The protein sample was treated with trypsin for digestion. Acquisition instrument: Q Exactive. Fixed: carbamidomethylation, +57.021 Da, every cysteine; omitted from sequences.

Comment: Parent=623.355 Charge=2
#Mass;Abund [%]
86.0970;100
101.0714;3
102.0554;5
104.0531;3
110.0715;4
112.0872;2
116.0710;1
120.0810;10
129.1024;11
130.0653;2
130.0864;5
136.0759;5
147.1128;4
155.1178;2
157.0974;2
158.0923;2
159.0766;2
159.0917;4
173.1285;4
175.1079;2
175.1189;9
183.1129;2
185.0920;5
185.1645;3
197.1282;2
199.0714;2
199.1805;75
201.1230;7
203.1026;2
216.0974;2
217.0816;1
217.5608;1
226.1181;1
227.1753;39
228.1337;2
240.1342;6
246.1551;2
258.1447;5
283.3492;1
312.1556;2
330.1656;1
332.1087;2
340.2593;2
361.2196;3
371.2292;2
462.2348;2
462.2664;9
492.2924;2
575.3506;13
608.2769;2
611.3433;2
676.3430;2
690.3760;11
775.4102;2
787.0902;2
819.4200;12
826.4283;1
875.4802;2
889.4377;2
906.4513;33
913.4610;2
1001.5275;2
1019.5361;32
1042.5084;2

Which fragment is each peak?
[(86.0970, "imm(L/I)"), (199.1805, "a2"), (227.1753, "b2"), (906.4513, "y8"), (1019.5361, "y9"), (575.3506, "y5"), (819.4200, "y7"), (690.3760, "y6"), (462.2664, "y4"), (175.1189, "y1"), (201.1230, "LS internal"), (102.0554, "imm(E)"), (173.1285, "LS-CO internal"), (361.2196, "y3"), (183.1129, "LS-H2O internal"), (312.1556, "LSE-H2O internal"), (340.2593, "b3"), (112.0872, "imm(R-NH3)"), (332.1087, "SED internal"), (158.0923, "y1-NH3"), (1001.5275, "y9-H2O"), (199.0714, "SE-H2O internal"), (217.0816, "SE internal"), (330.1656, "LSE internal")]

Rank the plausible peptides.
1. LILSEDLTSVR: fairly confident

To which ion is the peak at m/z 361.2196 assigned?
The ion at m/z 361.2196 is y3, corresponding to the last 3 residues (SVR), charge 1+.

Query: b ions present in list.
b2 and b3.

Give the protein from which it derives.
Nuclear factor 7, brain (A0A8P4KCT1), residues 398 to 408 (other genes whose proteins hold it: 34).